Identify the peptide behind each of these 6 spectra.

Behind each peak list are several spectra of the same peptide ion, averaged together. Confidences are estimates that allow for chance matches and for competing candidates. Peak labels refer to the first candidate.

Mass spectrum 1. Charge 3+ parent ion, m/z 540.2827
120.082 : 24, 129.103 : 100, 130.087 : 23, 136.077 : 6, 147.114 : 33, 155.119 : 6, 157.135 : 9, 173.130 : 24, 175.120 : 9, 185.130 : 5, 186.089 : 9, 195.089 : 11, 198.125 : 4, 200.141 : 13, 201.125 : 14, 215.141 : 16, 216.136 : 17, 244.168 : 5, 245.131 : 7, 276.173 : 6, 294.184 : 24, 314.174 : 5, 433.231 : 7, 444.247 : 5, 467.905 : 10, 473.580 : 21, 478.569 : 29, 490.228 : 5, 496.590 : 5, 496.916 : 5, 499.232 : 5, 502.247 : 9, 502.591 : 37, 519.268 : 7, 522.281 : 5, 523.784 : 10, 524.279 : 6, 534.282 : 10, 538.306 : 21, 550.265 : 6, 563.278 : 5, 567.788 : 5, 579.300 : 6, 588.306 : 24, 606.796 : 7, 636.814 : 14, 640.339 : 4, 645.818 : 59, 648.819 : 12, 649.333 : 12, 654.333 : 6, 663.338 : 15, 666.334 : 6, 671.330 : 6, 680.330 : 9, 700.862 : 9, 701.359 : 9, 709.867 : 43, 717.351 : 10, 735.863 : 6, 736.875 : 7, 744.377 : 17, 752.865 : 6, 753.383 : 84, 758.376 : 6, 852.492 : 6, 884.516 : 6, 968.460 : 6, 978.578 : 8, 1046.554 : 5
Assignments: y1 +K = 147.114, y2 +F = 294.184, y4 +PF = 538.306, y9 = 1046.554, y9++ = 523.784, y10++ +E = 588.306, y11++ +D = 645.818, y12++ +K = 709.867, y12+++ = 473.580, y13++ +S = 753.383, y13+++ = 502.591, b2 +LS = 201.125, b4 +KD = 444.247, b12++ = 663.338, b13++ +F = 736.875, y1-H2O = 129.103, y1-NH3 = 130.087, y2-H2O = 276.173, y10-H2O++ = 579.300, y11-H2O++ = 636.814, y12-H2O++ = 700.862, y12-NH3++ = 701.359, y13-H2O++ = 744.377, b12-H2O++ = 654.333, a2 = 173.130, precursor-H2O+++ = 534.282, int. SK-H2O = 198.125, int. SK = 216.136, int. PF = 245.131, immonium F = 120.082, y9++ isotope = 524.279
Top hit: LSKDEGGRHTPFFK
Certainty: 99%
Alternative assignments: none
Backbone bonds with an ion: 8 of 13

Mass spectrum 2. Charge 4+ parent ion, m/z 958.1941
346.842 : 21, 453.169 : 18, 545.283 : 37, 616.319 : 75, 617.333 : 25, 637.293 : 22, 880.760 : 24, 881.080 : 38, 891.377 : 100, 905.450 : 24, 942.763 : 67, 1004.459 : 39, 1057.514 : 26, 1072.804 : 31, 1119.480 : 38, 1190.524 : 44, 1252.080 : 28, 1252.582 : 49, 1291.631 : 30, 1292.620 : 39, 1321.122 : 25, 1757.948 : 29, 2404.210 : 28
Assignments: y5 = 545.283, y6 +A = 616.319, y8 +C(+57.02)D = 891.377, y9 +I = 1004.459, y10 +D = 1119.480, y11 +A = 1190.524, b8 = 905.450, b12 = 1291.631, b22++ = 1252.080, b25+++ +HAD = 942.763, int. EHAD = 453.169, y6 isotope = 617.333, b22++ isotope = 1252.582, b12 isotope = 1292.620
Top hit: LTYAGNRESLADVSDSERYVFEHADIC(+57.02)DAPAMAR
Certainty: 90%
Alternative assignments: none
Backbone bonds with an ion: 9 of 33

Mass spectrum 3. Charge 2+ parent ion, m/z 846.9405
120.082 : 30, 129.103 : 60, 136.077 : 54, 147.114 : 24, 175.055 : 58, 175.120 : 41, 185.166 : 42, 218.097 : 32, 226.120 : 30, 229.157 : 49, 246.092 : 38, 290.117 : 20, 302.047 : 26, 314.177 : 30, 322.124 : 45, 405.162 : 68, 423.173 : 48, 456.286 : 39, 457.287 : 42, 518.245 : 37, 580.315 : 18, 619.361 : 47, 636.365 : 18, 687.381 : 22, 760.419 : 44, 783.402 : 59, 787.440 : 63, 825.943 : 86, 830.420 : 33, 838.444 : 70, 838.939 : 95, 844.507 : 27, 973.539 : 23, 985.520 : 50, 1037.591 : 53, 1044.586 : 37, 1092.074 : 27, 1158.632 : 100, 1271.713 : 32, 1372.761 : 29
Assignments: y1 +K = 147.114, y7 = 844.507, y9 +AE = 1044.586, y10 +N = 1158.632, y11 +I = 1271.713, y11++ = 636.365, y12 +T = 1372.761, y13++ +F = 760.419, y1-H2O = 129.103, immonium F = 120.082
Top hit: (+42.01)-MFTINAEVRKEQGK
Certainty: 99%
Alternative assignments: none
Backbone bonds with an ion: 7 of 13

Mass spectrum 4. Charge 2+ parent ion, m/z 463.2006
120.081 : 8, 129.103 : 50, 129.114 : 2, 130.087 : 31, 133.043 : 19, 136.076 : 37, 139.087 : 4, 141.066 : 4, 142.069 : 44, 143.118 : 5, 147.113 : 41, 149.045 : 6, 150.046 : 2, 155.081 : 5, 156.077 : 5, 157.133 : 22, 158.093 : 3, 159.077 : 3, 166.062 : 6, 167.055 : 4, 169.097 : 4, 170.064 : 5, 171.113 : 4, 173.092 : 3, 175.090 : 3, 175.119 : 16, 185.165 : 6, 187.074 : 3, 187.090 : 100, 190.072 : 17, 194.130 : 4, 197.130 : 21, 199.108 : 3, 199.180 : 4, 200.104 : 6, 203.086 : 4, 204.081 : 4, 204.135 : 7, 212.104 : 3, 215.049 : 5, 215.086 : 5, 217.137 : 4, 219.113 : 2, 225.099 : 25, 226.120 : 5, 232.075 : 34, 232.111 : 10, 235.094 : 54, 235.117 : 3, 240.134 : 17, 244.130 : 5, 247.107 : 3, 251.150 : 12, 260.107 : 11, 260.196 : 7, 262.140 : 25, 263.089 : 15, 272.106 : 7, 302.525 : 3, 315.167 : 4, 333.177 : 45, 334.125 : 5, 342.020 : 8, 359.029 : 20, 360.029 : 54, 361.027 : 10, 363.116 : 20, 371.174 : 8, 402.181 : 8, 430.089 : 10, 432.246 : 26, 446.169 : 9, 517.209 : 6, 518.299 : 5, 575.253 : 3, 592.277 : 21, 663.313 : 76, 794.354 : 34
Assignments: y1 +K = 147.113, y2 +D = 262.140, y3 +A = 333.177, y4 +V = 432.246, y5 +C(+57.02) = 592.277, y6 +A = 663.313, y7 +M = 794.354, b2 +MM = 263.089, b3 +A = 334.125, y1-H2O = 129.103, y1-NH3 = 130.087, y2-H2O = 244.130, y3-H2O = 315.167, y5-NH3 = 575.253, a2 = 235.094, int. MAC(+57.02) = 363.116, int. AC(+57.02)VA = 402.181, int. C(+57.02)VAD = 446.169, immonium C(cam) = 133.043
Top hit: MMAC(+57.02)VADK
Certainty: 99%
Alternative assignments: none
Backbone bonds with an ion: 7 of 7

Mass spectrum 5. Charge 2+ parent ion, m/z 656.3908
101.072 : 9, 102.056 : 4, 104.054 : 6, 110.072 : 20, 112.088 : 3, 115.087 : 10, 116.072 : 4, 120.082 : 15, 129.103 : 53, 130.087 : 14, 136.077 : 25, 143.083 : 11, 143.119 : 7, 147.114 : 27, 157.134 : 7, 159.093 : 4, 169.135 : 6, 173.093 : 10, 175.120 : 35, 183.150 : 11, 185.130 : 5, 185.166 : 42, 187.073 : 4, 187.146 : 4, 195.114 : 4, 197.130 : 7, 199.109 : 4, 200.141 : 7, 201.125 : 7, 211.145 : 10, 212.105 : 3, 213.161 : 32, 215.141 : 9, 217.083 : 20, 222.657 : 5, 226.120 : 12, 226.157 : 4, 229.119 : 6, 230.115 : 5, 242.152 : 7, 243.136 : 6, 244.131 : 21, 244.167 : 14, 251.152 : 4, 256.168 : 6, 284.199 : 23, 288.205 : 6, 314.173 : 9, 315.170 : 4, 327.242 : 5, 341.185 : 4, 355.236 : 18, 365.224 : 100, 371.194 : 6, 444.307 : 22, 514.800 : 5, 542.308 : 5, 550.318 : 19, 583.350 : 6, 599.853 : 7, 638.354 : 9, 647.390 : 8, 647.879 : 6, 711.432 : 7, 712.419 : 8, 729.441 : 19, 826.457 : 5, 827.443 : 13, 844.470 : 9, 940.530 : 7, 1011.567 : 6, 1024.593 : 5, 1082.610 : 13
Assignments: y1 +R = 175.120, y2 +I = 288.205, y3 +R = 444.307, y6 +GID = 729.441, y6++ = 365.224, y7 +D = 844.470, y9++ +AI = 514.800, y10++ +A = 550.318, y11++ +V = 599.853, b2 +LV = 213.161, b3 +A = 284.199, b4 +A = 355.236, b6 +ID = 583.350, b10 = 1024.593, y4-NH3 = 542.308, y6-H2O = 711.432, y6-NH3 = 712.419, y7-H2O = 826.457, y7-NH3 = 827.443, y8-NH3 = 940.530, y9-NH3 = 1011.567, y10-NH3 = 1082.610, a2 = 185.166, a4 = 327.242, precursor-H2O++ = 647.390, precursor-NH3++ = 647.879, int. AA-CO = 115.087, int. AA = 143.083, int. AI-CO = 157.134, int. AI = 185.130, int. ID-CO = 201.125, int. ID = 229.119, int. VAA = 242.152, int. AAI = 256.168, int. AAID = 371.194, immonium R-NH3 = 112.088
Top hit: LVAAIDGIDRIR
Certainty: 99%
Alternative assignments: none
Backbone bonds with an ion: 9 of 11

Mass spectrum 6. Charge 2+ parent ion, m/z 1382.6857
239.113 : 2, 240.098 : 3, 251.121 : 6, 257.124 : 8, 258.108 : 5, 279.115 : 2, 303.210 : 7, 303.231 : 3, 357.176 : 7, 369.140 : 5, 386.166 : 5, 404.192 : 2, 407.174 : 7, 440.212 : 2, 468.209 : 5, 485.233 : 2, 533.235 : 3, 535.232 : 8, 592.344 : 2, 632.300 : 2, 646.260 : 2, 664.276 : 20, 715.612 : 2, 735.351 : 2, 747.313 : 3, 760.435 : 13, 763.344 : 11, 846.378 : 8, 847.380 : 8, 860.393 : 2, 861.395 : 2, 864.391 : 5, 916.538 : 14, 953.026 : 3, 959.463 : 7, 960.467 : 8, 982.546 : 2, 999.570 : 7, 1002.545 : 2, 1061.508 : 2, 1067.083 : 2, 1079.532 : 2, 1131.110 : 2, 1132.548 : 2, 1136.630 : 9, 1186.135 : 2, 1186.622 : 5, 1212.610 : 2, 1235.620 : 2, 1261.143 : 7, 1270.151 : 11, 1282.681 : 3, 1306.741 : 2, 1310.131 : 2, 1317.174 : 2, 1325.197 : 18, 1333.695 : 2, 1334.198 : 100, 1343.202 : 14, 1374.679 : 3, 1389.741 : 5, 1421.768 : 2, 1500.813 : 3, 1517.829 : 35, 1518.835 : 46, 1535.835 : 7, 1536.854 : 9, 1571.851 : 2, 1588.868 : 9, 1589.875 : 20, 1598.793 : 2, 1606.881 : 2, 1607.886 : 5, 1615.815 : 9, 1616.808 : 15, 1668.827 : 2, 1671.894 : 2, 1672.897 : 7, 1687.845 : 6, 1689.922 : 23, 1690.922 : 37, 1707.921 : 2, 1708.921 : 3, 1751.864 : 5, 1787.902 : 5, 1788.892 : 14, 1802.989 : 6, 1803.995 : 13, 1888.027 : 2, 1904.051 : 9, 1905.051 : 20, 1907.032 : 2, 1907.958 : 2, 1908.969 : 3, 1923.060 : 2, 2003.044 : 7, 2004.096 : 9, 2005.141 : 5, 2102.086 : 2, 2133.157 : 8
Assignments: y5 = 592.344, y7 +PA = 760.435, y8 +R = 916.538, y14 = 1615.815, y16 +TA = 1787.902, y23++ = 1317.174, b2 +MF = 279.115, b3 +Q = 407.174, b4 +Q = 535.232, b5 +E = 664.276, b6 +V = 763.344, b7 +T = 864.391, y9-H3PO4 = 999.570, y9-H2O = 1079.532, y10-H3PO4 = 1136.630, y12-H3PO4 = 1306.741, y14-H3PO4 = 1517.829, y14-NH3 = 1598.793, y15-H3PO4 = 1588.868, y15-H2O = 1668.827, y16-H3PO4 = 1689.922, y17-H3PO4 = 1802.989, y18-H3PO4 = 1904.051, b5-H2O = 646.260, b7-H2O = 846.378, b8-H2O = 959.463, b9-NH3 = 1061.508, b10-NH3 = 1132.548, a2 = 251.121, a6 = 735.351, precursor-H3PO4++ = 1333.695, int. QEV = 357.176, int. QQE = 386.166, int. FQQ = 404.192, int. QQEV = 485.233, int. FQQE = 533.235, b7-H2O isotope = 847.380, b8-H2O isotope = 960.467, y14-H3PO4 isotope = 1518.835, y14 isotope = 1616.808, y16-H3PO4 isotope = 1690.922, y17-H3PO4 isotope = 1803.995, y18-H3PO4 isotope = 1905.051
Top hit: MFQQEVTITAPNGLHT(+79.97)RPAAQFVK
Certainty: 99%
Alternative assignments: none
Backbone bonds with an ion: 12 of 23

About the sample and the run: Organism of origin: Escherichia coli. The spectra were recorded with HCD fragmentation.